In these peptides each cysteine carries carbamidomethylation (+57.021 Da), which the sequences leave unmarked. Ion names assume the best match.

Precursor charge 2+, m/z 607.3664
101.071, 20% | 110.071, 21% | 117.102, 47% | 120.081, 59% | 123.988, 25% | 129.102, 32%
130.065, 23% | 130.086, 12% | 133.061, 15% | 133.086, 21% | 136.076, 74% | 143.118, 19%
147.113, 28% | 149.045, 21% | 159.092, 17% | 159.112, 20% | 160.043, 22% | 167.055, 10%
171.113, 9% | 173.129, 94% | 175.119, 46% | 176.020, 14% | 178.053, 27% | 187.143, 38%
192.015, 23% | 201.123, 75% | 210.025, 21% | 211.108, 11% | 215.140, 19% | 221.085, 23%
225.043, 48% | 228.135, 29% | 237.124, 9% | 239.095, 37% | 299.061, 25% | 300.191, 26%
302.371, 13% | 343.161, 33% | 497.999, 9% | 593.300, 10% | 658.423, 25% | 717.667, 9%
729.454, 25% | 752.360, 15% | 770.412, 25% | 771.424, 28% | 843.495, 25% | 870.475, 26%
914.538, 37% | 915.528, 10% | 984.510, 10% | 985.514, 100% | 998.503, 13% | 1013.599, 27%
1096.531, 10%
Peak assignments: 175.119 (y(1)) | 658.423 (y(6)) | 729.454 (y(7)) | 843.495 (y(8)) | 914.538 (y(9)) | 1013.599 (y(10)) | 201.123 (b(2)) | 300.191 (b(3)) | 173.129 (a(2)) | 228.135 (int. AGV)
Sequences that fit:
  SIVANAGVLLTR	almost certain, 99%
Modifications: none | Formula: C53H96N16O16 | Theoretical neutral mass: 1212.7190 Da | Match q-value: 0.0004 | Measured neutral mass: 1212.718 Da

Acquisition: Proteins were cut into peptides with trypsin. Note that the instrument was Orbitrap Fusion. Fragment peaks have been charge-reduced to 1+ wherever their charge could be determined.